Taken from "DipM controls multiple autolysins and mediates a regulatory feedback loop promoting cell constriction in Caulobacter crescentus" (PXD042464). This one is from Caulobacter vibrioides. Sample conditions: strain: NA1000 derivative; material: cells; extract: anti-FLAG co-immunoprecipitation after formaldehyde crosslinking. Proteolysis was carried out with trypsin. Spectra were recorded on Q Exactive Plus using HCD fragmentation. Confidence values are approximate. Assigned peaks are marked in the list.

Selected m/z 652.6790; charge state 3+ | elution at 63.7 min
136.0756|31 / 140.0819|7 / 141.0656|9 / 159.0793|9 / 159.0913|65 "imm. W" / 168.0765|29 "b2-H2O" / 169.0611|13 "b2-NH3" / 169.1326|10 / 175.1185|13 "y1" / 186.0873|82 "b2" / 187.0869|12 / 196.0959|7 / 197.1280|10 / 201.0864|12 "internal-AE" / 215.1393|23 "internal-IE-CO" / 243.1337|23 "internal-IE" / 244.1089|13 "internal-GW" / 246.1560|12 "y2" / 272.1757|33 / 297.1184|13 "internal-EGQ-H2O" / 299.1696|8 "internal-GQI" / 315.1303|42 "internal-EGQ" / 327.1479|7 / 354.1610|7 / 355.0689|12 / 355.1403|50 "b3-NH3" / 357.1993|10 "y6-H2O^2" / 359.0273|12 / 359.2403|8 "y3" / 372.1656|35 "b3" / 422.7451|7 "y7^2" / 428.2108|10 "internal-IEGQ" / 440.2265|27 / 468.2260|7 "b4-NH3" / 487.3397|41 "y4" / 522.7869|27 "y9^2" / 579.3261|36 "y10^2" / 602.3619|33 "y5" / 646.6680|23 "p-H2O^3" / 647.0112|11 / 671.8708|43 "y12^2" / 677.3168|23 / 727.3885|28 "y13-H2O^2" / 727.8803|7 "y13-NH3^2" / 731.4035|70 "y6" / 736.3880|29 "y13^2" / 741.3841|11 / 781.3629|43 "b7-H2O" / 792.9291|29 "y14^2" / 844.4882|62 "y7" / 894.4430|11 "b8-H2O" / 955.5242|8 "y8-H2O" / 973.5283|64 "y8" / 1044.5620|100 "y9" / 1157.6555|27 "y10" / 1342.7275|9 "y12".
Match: QGWIEGQIAEIEDKIAR
Assignment confidence: very strong, 99%
Modified residues: none | Molecular formula: C86H138N24O28 | Monoisotopic mass: 1955.0112 Da | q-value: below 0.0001 | Protein match: Transcription elongation factor GreA (greA, B8H1V7) | Species: Caulobacter vibrioides | Observed mass: 1955.015 Da | Residues the ladder does not order: Q1-G2, G6-Q7